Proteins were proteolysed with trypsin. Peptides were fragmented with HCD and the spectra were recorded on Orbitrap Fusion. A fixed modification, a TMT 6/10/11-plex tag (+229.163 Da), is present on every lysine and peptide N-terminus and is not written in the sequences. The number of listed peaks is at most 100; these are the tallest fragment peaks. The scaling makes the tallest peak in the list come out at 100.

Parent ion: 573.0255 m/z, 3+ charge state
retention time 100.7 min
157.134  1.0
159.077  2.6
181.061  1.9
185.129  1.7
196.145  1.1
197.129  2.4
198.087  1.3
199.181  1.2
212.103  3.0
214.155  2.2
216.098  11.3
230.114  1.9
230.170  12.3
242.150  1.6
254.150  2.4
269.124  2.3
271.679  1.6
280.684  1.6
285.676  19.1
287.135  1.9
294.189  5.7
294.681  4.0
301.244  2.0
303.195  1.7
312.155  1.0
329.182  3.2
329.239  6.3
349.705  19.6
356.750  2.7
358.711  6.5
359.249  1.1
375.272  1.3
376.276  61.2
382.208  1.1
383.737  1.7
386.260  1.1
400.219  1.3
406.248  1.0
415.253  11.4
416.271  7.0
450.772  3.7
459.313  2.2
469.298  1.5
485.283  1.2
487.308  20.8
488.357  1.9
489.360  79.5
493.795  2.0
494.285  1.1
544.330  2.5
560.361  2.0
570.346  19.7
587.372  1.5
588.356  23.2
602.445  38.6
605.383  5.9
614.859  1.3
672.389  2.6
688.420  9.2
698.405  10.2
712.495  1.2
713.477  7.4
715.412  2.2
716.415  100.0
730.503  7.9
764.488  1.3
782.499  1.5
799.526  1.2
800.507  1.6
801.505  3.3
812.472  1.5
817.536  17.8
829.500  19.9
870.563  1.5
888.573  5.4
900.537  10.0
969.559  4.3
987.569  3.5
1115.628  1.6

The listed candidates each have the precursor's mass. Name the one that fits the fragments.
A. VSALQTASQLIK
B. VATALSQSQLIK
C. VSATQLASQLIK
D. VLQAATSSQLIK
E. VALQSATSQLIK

Answer: C

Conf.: high
Marked peaks: {"int(LA-CO)": 157.134, "int(SA)": 159.077, "int(LA)": 185.129, "int(SQ-H2O)": 198.087, "int(TQ-H2O)": 212.103, "int(QL-CO)": 214.155, "int(SQ)": 216.098, "int(TQ)": 230.114, "cleaved tag": 230.170, "int(QL)": 242.150, "int(ASQ-H2O)": 269.124, "int(ASQ)": 287.135, "a1": 301.244, "int(SQL)": 329.182, "b1": 329.239, "y1-NH3": 359.249, "y1": 376.276, "int(QLAS)": 400.219, "b2": 416.271, "a3": 459.313, "b3-H2O": 469.298, "b3": 487.308, "y2": 489.360, "a4": 560.361, "b4-H2O": 570.346, "b4": 588.356, "y3": 602.445, "a5": 688.420, "b5-H2O": 698.405, "y4-H2O": 712.495, "y4-NH3": 713.477, "b5": 716.415, "y4": 730.503, "y5-H2O": 799.526, "y5-NH3": 800.507, "a6": 801.505, "b6-NH3": 812.472, "y5": 817.536, "b6": 829.500, "y6-H2O": 870.563, "y6": 888.573, "b7": 900.537, "b8-H2O": 969.559, "b8": 987.569, "b9": 1115.628}